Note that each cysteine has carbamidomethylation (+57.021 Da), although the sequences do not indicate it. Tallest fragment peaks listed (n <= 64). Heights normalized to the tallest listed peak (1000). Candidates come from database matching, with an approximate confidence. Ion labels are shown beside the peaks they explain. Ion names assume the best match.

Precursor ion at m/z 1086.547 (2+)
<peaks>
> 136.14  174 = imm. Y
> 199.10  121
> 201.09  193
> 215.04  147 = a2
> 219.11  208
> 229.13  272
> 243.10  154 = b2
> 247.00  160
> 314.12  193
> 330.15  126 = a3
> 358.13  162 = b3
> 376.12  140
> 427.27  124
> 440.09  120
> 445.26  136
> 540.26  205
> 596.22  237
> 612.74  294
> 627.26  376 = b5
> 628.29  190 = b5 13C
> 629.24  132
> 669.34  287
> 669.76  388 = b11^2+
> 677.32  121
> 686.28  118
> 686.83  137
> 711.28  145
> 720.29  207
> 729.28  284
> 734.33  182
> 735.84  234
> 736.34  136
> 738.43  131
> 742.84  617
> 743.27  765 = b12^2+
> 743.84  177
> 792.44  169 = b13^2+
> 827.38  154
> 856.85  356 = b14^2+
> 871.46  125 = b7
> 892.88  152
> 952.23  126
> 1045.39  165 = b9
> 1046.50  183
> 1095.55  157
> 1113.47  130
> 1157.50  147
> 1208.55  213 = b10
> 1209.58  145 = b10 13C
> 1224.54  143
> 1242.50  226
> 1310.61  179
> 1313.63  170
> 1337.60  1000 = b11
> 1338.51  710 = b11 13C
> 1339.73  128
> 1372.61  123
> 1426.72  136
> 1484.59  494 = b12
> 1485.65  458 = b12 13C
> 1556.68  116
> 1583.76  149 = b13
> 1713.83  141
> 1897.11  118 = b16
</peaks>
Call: IEDLRPFSSYEFVEALISG
Reliability: 0.99
PTMs: none
Protein match: Signal recognition particle receptor FtsY (ftsY, Q118A5)
Protein's organism: Trichodesmium erythraeum
Precursor neutral mass: 2171.079 Da

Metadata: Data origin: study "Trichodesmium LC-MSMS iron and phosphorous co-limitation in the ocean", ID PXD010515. The analysed material came from Trichodesmium erythraeum IMS101. Protease used: trypsin. Source instrument: Orbitrap Fusion. Fragment m/z values are accurate only to about 0.5.